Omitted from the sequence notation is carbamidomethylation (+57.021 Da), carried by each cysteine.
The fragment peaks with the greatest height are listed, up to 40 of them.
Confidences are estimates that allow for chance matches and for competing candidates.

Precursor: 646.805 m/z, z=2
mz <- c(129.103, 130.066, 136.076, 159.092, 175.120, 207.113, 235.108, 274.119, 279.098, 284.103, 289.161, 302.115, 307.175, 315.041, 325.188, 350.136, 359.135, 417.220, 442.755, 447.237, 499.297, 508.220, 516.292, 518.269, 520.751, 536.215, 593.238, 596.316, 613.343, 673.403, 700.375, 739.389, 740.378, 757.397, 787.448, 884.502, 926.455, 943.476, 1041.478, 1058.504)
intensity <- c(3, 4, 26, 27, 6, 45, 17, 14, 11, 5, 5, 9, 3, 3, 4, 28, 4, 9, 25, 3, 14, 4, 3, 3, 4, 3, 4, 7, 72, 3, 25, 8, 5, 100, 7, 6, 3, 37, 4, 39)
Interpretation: AYDWGSPVQNR
P(correct): 0.99
Chemical formula: C57H81N17O18; Theoretical neutral mass: 1291.5945 Da; Share of listed intensity explained: 87%; Protein: Gastric triacylglycerol lipase (LIPF, P07098); Location: 305-315; Species: Homo sapiens; Measured neutral mass: 1291.595 Da; Stretches of unproven order: A1-Y2
Annotation: y1 = 175.120 | y2 = 289.161 | y3 = 417.220 | y4 = 516.292 | y5 = 613.343 | y5 2+ = 307.175 | y6 = 700.375 | y7 = 757.397 | y8 = 943.476 | y9 = 1058.504 | b2 = 235.108 | b3 = 350.136 | b4 = 536.215 | b5 = 593.238 | y5-NH3 = 596.316 | y7-H2O = 739.389 | y7-NH3 = 740.378 | y8-NH3 = 926.455 | y9-NH3 = 1041.478 | y9-H2O 2+ = 520.751 | a2 = 207.113 | a4 = 508.220 | internal-DW-CO = 274.119 | internal-YD = 279.098 | internal-DW = 302.115 | internal-PVQ = 325.188 | internal-DWG = 359.135 | imm. Y = 136.076 | imm. W = 159.092

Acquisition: This sample is of Homo sapiens origin. These are HCD spectra.